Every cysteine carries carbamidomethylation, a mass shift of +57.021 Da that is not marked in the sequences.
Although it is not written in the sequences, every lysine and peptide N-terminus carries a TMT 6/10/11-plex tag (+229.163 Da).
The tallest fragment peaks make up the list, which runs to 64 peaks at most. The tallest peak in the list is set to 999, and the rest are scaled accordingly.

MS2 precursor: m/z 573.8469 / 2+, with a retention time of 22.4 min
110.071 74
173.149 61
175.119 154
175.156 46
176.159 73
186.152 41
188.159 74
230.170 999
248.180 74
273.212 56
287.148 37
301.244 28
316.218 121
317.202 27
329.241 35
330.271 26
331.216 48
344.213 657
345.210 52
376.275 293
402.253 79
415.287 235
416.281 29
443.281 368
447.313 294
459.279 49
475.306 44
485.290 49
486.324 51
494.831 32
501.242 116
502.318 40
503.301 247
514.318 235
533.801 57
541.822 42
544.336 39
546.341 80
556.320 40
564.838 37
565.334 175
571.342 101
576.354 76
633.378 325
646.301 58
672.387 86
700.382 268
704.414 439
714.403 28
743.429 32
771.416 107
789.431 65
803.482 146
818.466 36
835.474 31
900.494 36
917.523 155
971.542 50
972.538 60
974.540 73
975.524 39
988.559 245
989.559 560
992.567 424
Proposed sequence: NVAGEAK
Confidence: 98%
Lower-ranked matches: none
Modifications: only the fixed ones; Calculated mass: 1145.6810 Da; Explained intensity: 58%; Bonds covered: 6 of 6; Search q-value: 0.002; Protein's organism: Mus musculus
What each peak is:
230.170: tag ion
316.218: a1
344.213: b1
376.275: y1
415.287: a2
443.281: b2
447.313: y2
486.324: a3
514.318: b3
564.838: p-H2O(2+)
565.334: p-NH3(2+)
571.342: b4
576.354: y3
633.378: y4
672.387: a5
700.382: b5
704.414: y5
743.429: a6
771.416: b6
803.482: y6

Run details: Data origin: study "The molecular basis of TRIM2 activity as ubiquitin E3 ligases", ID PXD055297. The study covers Homo sapiens and Mus musculus. Sample conditions: method: TMT isobaric labelling, high pH reversed-phase fractionation, nanoLC-MS/MS DDA; fraction: fraction 10. Proteolysis: trypsin. Dissociation method: HCD.